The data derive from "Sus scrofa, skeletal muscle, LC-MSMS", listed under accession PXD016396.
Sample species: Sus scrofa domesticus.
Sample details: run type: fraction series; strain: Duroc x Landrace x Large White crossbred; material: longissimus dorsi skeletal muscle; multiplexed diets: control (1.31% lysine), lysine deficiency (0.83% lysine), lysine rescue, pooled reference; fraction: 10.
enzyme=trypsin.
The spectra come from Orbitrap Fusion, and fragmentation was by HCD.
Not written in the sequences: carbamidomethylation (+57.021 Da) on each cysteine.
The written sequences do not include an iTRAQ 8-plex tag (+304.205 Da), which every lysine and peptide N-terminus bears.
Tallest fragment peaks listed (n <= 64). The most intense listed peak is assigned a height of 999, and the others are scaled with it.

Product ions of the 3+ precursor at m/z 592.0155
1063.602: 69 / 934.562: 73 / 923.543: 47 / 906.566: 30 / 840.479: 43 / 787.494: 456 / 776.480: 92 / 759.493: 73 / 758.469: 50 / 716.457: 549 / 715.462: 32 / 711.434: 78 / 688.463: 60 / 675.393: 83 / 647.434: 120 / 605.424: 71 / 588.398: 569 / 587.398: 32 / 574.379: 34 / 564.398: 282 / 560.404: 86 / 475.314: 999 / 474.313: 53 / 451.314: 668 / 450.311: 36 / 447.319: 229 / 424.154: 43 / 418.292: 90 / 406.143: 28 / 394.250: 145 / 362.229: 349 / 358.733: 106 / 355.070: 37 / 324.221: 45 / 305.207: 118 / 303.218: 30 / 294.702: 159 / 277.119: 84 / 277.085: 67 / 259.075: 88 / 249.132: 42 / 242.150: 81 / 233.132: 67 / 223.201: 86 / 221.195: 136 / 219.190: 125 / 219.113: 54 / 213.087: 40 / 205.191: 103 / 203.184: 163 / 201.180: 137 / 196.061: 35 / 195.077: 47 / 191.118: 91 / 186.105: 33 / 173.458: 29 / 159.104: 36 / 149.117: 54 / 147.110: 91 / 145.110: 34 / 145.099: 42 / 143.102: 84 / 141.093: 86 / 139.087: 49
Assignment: GLLQAFEM(+15.99)LK
Reliability: secure, 99%
Formula: C67[13C]14H136N18[15N]2O21S; Matched intensity: 67%; Bond coverage: 9 of 9; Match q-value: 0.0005; Protein match: Titin (A0A480SN35); Precursor neutral mass: 1773.025 Da
Assignments:
451.31  y1
564.40  y2
711.43  y3
840.48  y4
362.23  b1
475.31  b2
588.40  b3
716.46  b4
787.49  b5
934.56  b6
1063.60  b7
647.43  y3-64
776.48  y4-64
923.54  y5-64
447.32  a2
560.40  a3
688.46  a4
759.49  a5
906.57  a6
191.12  int AF-28
219.11  int AF
242.15  int LQ
259.08  int EM(+15.99)-18
277.09  int EM(+15.99)
277.12  int FE
406.14  int FEM(+15.99)-18
424.15  int FEM(+15.99)